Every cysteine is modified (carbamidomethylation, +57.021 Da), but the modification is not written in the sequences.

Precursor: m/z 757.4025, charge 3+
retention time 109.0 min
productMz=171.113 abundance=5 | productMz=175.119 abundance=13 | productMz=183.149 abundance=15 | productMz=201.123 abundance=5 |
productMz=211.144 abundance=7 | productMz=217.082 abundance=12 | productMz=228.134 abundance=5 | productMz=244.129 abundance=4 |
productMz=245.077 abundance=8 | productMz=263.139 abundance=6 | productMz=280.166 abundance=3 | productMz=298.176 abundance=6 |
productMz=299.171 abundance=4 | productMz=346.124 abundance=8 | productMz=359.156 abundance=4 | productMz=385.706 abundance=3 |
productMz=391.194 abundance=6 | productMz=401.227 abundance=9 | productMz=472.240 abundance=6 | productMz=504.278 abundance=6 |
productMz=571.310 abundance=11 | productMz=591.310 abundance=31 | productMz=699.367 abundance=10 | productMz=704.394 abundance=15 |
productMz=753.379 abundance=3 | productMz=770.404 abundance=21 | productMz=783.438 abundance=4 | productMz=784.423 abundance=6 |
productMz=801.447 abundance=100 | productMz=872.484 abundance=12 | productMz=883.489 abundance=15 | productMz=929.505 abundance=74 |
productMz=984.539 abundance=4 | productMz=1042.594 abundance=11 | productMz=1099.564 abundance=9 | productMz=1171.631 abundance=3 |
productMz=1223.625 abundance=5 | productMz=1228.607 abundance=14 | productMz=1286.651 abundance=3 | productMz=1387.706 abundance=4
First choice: KDDIVQAITDELGAPLSLSER
Conf.: 0.99
Lower-ranked matches: none close
Modifications: none; Elemental formula: C97H164N26O36; Bonds covered: 18 of 20; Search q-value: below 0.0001; Protein match: Putative aldehyde dehydrogenase (SAV2122, Q99SD6); Observed mass: 2269.186 Da
Ions assigned:
| m/z | ion |
|---|---|
| 171.113 | int LG |
| 175.119 | y1 |
| 183.149 | int PL-CO |
| 201.123 | int LS |
| 211.144 | int PL |
| 217.082 | int TD |
| 228.134 | int VQ |
| 244.129 | b2 |
| 245.077 | int DE |
| 280.166 | int PLS-H2O |
| 298.176 | int PLS |
| 299.171 | int VQA |
| 346.124 | int TDE |
| 359.156 | b3 |
| 385.706 | b7 2+ |
| 391.194 | y3 |
| 401.227 | y7 2+ |
| 472.240 | b4 |
| 504.278 | y4 |
| 571.310 | b5 |
| 591.310 | y5 |
| 699.367 | b6 |
| 704.394 | y6 |
| 753.379 | b7-NH3 |
| 770.404 | b7 |
| 783.438 | y7-H2O |
| 784.423 | y7-NH3 |
| 801.447 | y7 |
| 872.484 | y8 |
| 883.489 | b8 |
| 929.505 | y9 |
| 984.539 | b9 |
| 1042.594 | y10 |
| 1099.564 | b10 |
| 1171.631 | y11 |
| 1228.607 | b11 |
| 1286.651 | y12 |
| 1387.706 | y13 |

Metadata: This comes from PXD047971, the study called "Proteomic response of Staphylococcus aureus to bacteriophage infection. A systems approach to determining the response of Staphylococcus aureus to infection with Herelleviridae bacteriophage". Source species: Staphylococcus aureus. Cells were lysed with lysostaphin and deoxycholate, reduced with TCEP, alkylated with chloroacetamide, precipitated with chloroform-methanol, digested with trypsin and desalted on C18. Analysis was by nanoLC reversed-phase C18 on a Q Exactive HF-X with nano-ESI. The enzyme used for digestion was trypsin.